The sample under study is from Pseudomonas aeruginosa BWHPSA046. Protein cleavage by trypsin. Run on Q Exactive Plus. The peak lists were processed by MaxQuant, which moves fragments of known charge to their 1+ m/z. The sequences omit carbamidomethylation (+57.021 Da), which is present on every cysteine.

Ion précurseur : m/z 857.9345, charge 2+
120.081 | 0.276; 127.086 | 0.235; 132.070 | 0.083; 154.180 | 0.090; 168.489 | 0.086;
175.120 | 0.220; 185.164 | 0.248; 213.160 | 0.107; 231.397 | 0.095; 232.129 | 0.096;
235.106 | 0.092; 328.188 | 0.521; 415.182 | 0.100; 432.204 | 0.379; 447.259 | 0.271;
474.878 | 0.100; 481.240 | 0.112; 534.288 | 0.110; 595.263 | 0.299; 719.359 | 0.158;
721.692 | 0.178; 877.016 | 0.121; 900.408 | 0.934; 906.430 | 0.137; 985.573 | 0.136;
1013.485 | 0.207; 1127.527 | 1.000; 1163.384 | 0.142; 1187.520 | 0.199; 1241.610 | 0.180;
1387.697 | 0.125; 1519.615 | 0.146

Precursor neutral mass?
1713.854 Da, i.e. (m/z − 1.00728) × 2.

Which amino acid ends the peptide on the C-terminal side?
Arginine (R).

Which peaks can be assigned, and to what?
120.08 imm. F | 175.12 y1 | 185.16 a2 | 213.16 b2 | 328.19 b3 | 415.18 y3-NH3 | 432.20 y3 | 595.26 y4 | 900.41 y7 | 1013.49 y8 | 1127.53 y9 | 1387.70 y11

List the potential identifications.
LVDFINLGTFYPCR - secure

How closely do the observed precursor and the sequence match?
Referenced to the computed m/z of 857.9347, the error is -0.2 ppm.

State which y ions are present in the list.
y1, y3, y4, y7, y8, y9 and y11.

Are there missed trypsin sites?
No missed sites.